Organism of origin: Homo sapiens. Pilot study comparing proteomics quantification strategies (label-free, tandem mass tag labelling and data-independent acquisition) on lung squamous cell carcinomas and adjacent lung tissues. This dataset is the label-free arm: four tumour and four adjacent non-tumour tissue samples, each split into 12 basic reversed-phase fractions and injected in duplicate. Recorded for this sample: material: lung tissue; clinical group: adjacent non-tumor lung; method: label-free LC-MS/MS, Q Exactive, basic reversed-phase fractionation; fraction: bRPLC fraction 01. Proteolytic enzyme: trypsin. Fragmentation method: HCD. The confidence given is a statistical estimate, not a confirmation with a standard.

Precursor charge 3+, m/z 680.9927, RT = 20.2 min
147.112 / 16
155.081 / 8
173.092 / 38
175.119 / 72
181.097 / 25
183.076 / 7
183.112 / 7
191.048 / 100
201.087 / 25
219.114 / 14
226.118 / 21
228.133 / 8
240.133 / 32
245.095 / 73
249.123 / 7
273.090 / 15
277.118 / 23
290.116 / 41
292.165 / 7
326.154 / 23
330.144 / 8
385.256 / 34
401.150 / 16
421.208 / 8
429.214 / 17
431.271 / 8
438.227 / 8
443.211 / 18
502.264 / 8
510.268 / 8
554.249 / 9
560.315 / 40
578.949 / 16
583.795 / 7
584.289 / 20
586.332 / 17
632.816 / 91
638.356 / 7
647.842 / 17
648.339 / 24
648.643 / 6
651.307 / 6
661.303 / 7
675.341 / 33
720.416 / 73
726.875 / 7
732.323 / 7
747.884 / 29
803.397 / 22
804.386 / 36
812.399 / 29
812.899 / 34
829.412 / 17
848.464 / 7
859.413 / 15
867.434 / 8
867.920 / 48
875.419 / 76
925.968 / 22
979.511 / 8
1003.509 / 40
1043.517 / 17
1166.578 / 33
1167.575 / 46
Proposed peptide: (+43.01)-M(+15.99)VQEAEKYKAEDEKQR
How sure: confident, 99%
Formula: C84H137N25O32S
Theoretical neutral mass: 2039.9582 Da
Mass error: -1.0 ppm
Protein's organism: Homo sapiens
Labelled peaks: b1 = 191.048, y7 = 875.419, y1 = 175.119, y14-NH3 2+ = 867.920, y9 isotope = 1167.575, b2 = 290.116, y8 = 1003.509, y4 = 560.315, int(EA-CO) = 173.092, y6 = 804.386, y13 2+ isotope = 812.899, y5 = 675.341, y9 = 1166.578, y12 2+ = 747.884, y13 2+ = 812.399, int(EA) = 201.087, y10 2+ isotope = 648.339, y13-H2O 2+ = 803.397, y15 2+ = 925.968, b2-CH4SO = 226.118, y7-H2O 2+ = 429.214, y10 2+ = 647.842, b3-NH3 = 401.150, y3 = 431.271, int(VQ) = 228.133, y14-H2O 2+ = 867.434, y8 2+ = 502.264, int(EKY) = 421.208, int(EA-H2O) = 183.076, y9 2+ = 583.795, int(KY) = 292.165, b12-H2O 2+ = 732.323